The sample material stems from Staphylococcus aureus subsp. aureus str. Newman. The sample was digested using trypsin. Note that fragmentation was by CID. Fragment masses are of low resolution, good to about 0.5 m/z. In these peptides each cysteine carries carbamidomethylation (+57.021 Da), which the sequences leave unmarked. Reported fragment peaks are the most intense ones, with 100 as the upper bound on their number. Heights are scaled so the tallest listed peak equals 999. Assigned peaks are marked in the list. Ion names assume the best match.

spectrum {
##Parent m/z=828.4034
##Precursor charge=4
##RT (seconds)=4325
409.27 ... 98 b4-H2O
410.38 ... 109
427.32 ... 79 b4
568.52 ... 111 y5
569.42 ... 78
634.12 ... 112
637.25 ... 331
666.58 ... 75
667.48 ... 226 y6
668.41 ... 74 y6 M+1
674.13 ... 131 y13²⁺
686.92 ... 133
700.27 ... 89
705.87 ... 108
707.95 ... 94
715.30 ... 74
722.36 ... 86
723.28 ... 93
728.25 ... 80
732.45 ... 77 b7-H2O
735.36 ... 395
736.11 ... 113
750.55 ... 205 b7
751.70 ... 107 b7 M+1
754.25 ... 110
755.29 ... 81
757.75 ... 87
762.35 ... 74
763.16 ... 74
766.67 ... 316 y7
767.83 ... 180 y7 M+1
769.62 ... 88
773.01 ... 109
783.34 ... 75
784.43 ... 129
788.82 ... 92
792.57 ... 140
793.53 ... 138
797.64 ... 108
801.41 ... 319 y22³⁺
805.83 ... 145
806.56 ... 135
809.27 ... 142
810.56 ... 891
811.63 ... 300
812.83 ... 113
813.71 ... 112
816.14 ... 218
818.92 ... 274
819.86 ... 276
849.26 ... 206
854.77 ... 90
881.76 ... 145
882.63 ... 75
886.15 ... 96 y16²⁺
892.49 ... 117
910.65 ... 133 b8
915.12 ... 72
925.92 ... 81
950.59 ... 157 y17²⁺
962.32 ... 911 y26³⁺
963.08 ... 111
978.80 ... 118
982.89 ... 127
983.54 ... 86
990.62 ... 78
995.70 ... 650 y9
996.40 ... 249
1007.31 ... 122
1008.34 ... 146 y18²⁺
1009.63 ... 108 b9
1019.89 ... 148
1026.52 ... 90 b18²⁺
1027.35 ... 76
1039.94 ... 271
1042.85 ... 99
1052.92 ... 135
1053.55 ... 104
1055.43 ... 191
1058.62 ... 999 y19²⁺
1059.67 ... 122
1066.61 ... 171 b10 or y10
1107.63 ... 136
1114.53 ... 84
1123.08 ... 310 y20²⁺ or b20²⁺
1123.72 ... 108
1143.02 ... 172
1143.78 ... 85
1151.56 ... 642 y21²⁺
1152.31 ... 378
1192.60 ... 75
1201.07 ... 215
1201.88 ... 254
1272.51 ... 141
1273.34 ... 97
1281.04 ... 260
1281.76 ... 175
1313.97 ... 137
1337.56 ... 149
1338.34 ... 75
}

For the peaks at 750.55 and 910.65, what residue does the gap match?
They sit 160.10 apart, and that matches cysteine (C) with carbamidomethylation (residue mass 160.03).

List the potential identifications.
HGMTPIICVGETDEER(+10)ESGK(+8)ANDVVGEQVK(+8) [very high]

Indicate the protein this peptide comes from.
Triosephosphate isomerase (tpiA, A6QF83), residues 121 to 150.